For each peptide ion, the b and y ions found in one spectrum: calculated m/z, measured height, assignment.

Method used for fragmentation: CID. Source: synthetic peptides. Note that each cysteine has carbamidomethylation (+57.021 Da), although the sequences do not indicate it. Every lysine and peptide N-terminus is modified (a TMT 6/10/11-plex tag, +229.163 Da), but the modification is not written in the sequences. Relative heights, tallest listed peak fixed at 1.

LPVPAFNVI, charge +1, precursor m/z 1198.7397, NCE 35
1. 343.2543 | 0.100 <b1>
2. 440.3070 | 0.090 <b2>
3. 492.2816 | 0.020 <y4>
4. 539.3754 | 0.890 <b3>
5. 636.4282 | 0.020 <b4>
6. 660.3715 | 0.970 <y6>
7. 707.4653 | 0.320 <b5>
8. 759.4399 | 0.030 <y7>
9. 854.5338 | 0.470 <b6>
10. 856.4927 | 1.000 <y8>
11. 968.5767 | 0.690 <b7>
12. 1067.6451 | 0.900 <b8>

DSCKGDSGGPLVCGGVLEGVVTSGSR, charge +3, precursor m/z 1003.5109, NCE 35
1. 345.1971 | 0.070 <b1>
2. 406.2045 | 0.030 <y4>
3. 432.2292 | 0.010 <b2>
4. 475.2625 | 0.020 <b4²⁺>
5. 503.7732 | 0.020 <b5²⁺>
6. 507.2521 | 0.080 <y5>
7. 552.3064 | 0.030 <y11²⁺>
8. 561.2867 | 1.000 <b6²⁺>
9. 580.8171 | 0.010 <y12²⁺>
10. 592.2598 | 0.020 <b3>
11. 604.8027 | 0.040 <b7²⁺>
12. 606.3206 | 0.110 <y6>
13. 609.3279 | 0.010 <y13²⁺>
14. 633.3135 | 0.100 <b8²⁺>
15. 661.8242 | 0.200 <b9²⁺>
16. 689.3432 | 0.030 <y14²⁺>
17. 705.3890 | 0.050 <y7>
18. 710.3506 | 0.210 <b10²⁺>
19. 762.4105 | 0.410 <y8>
20. 766.8926 | 0.690 <b11²⁺>
21. 816.4268 | 0.590 <b12²⁺>
22. 843.9458 | 0.060 <y17²⁺>
23. 891.4531 | 0.210 <y9>
24. 896.4421 | 0.270 <b13²⁺>
25. 900.9673 | 0.010 <y19²⁺>
26. 924.9529 | 0.170 <b14²⁺>
27. 944.4833 | 0.030 <y20²⁺>
28. 949.5177 | 0.090 <b4>
29. 953.4636 | 0.390 <b15²⁺>
30. 1059.5398 | 0.230 <b17²⁺>
31. 1103.6055 | 0.080 <y11>
32. 1121.5662 | 0.140 <b6>
33. 1124.0612 | 0.380 <b18²⁺>
34. 1152.5719 | 0.090 <b19²⁺>
35. 1160.6270 | 0.130 <y12>
36. 1202.1061 | 0.160 <b20²⁺>
37. 1208.5981 | 0.030 <b7>
38. 1209.1365 | 0.030 <y23²⁺>
39. 1217.6484 | 0.340 <y13>
40. 1251.6403 | 0.100 <b21²⁺>
41. 1265.6196 | 0.050 <b8>
42. 1289.1517 | 0.020 <y24²⁺>
43. 1302.1641 | 0.050 <b22²⁺>
44. 1322.6411 | 0.100 <b9>
45. 1332.6677 | 0.270 <y25²⁺>
46. 1345.6802 | 0.010 <b23²⁺>
47. 1374.1908 | 0.020 <b24²⁺>
48. 1377.6791 | 0.600 <y14>
49. 1417.7069 | 0.090 <b25²⁺>
50. 1419.6938 | 0.020 <b10>
51. 1476.7476 | 0.130 <y15>
52. 1532.7780 | 0.070 <b11>
53. 1589.8315 | 0.030 <y16>
54. 1631.8463 | 0.080 <b12>
55. 1686.8843 | 0.030 <y17>
56. 1743.9058 | 0.010 <y18>
57. 1800.9272 | 0.020 <y19>
58. 1848.8984 | 0.020 <b14>
59. 1887.9592 | 0.220 <y20>

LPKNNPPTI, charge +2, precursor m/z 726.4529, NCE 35
1. 233.1496 | 0.020 <y2>
2. 330.2024 | 0.100 <y3>
3. 343.2543 | 0.490 <b1>
4. 427.2551 | 0.760 <y4>
5. 440.3070 | 0.010 <b2>
6. 456.3076 | 0.110 <b4²⁺>
7. 506.8031 | 0.010 <y7²⁺>
8. 513.3290 | 0.840 <b5²⁺>
9. 541.2980 | 0.030 <y5>
10. 555.3295 | 0.200 <y8²⁺>
11. 561.8554 | 0.760 <b6²⁺>
12. 610.3818 | 0.070 <b7²⁺>
13. 655.3409 | 0.030 <y6>
14. 660.9056 | 0.750 <b8²⁺>
15. 797.5649 | 0.060 <b3>
16. 911.6078 | 0.150 <b4>
17. 1012.5989 | 0.020 <y7>
18. 1025.6508 | 1.000 <b5>
19. 1109.6516 | 0.980 <y8>

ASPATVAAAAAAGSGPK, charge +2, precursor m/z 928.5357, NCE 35
1. 301.2073 | 0.090 <b1>
2. 376.2757 | 0.060 <y1>
3. 388.2393 | 0.120 <b2>
4. 444.2610 | 0.050 <y8²⁺>
5. 473.3285 | 0.180 <y2>
6. 479.7796 | 0.030 <y9²⁺>
7. 485.2921 | 0.070 <b3>
8. 515.2982 | 0.070 <y10²⁺>
9. 530.3500 | 0.200 <y3>
10. 556.3292 | 0.140 <b4>
11. 600.3509 | 0.100 <y12²⁺>
12. 617.3820 | 0.150 <y4>
13. 650.8748 | 0.050 <y13²⁺>
14. 657.3769 | 0.240 <b5>
15. 674.4034 | 0.410 <y5>
16. 686.3933 | 0.060 <y14²⁺>
17. 734.9197 | 0.180 <y15²⁺>
18. 745.4406 | 0.490 <y6>
19. 756.4453 | 0.420 <b6>
20. 778.4357 | 0.170 <y16²⁺>
21. 816.4777 | 0.260 <y7>
22. 827.4824 | 0.350 <b7>
23. 887.5148 | 0.900 <y8>
24. 898.5195 | 1.000 <b8>
25. 958.5519 | 0.200 <y9>
26. 969.5566 | 0.230 <b9>
27. 1029.5890 | 0.180 <y10>
28. 1040.5938 | 0.200 <b10>
29. 1100.6261 | 0.340 <y11>
30. 1111.6309 | 0.260 <b11>
31. 1182.6680 | 0.200 <b12>
32. 1199.6946 | 0.120 <y12>
33. 1239.6895 | 0.090 <b13>
34. 1300.7422 | 0.120 <y13>
35. 1326.7214 | 0.100 <b14>
36. 1371.7793 | 0.060 <y14>
37. 1383.7429 | 0.040 <b15>
38. 1468.8322 | 0.170 <y15>
39. 1480.7958 | 0.020 <b16>
40. 1555.8641 | 0.100 <y16>

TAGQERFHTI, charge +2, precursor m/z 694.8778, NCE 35
1. 331.2179 | 0.162 <b1>
2. 370.2085 | 0.054 <y3>
3. 402.2550 | 0.081 <b2>
4. 436.7430 | 0.135 <b6²⁺>
5. 459.2765 | 0.054 <b3>
6. 465.7432 | 0.027 <y7²⁺>
7. 510.2772 | 0.081 <b7²⁺>
8. 517.2769 | 0.054 <y4>
9. 529.7725 | 0.108 <y9²⁺>
10. 578.8067 | 0.946 <b8²⁺>
11. 587.3350 | 0.189 <b4>
12. 629.3305 | 0.919 <b9²⁺>
13. 673.3780 | 1.000 <y5>
14. 716.3776 | 0.324 <b5>
15. 802.4206 | 0.054 <y6>
16. 872.4788 | 0.135 <b6>
17. 930.4792 | 0.054 <y7>
18. 987.5007 | 0.216 <y8>
19. 1019.5472 | 0.054 <b7>
20. 1058.5377 | 0.243 <y9>
21. 1156.6061 | 0.027 <b8>

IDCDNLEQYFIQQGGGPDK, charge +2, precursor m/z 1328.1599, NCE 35
1. 376.2757 | 0.200 <y1>
2. 458.2812 | 0.350 <b2>
3. 491.3027 | 0.020 <y2>
4. 588.3555 | 0.170 <y3>
5. 618.3119 | 0.060 <b3>
6. 645.3769 | 0.240 <y4>
7. 702.3984 | 0.230 <y5>
8. 733.3388 | 1.000 <b4>
9. 759.4199 | 0.670 <y6>
10. 847.3817 | 0.320 <b5>
11. 848.4306 | 0.080 <y13²⁺>
12. 887.4784 | 0.190 <y7>
13. 960.4658 | 0.320 <b6>
14. 961.9941 | 0.020 <y15²⁺>
15. 1015.5370 | 0.400 <y8>
16. 1089.5084 | 0.710 <b7>
17. 1128.6211 | 0.530 <y9>
18. 1157.0364 | 0.010 <y18²⁺>
19. 1217.5670 | 0.690 <b8>
20. 1275.6895 | 0.710 <y10>
21. 1380.6302 | 0.590 <b9>
22. 1438.7528 | 0.410 <y11>
23. 1527.6987 | 0.720 <b10>
24. 1566.8114 | 0.300 <y12>
25. 1640.7827 | 0.680 <b11>
26. 1695.8540 | 0.220 <y13>
27. 1768.8413 | 0.300 <b12>
28. 1808.9380 | 0.090 <y14>
29. 1896.8999 | 0.270 <b13>
30. 1922.9810 | 0.460 <y15>
31. 1953.9214 | 0.070 <b14>